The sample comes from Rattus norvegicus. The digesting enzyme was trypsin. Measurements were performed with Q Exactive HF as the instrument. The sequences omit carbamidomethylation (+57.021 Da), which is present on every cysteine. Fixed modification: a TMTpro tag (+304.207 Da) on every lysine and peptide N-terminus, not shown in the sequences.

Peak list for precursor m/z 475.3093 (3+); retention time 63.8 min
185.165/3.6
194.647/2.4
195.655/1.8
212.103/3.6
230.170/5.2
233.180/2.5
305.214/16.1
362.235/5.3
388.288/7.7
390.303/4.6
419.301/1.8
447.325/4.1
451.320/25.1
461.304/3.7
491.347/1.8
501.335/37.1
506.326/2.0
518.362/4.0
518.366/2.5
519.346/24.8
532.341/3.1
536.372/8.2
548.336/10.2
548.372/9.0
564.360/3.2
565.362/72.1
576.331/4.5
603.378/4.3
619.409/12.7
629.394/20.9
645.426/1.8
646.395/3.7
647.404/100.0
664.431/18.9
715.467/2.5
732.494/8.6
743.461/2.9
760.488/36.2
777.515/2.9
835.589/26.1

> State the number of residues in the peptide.
The peptide has 7 residues.

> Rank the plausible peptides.
LTQLVNK
Estimated confidence: 99%

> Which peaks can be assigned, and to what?
tag ion: 305.214
a1: 390.303
y1: 451.320
a2: 491.347
b2-H2O: 501.335
b2: 519.346
y2-NH3: 548.336
y2: 565.362
a3: 619.409
b3-H2O: 629.394
b3: 647.404
y3: 664.431
a4: 732.494
b4-NH3: 743.461
b4: 760.488
y4: 777.515

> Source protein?
Metaxin (Mtx3, A0ABK0LPS2), residues 262 to 268.

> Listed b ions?
b2, b3 and b4.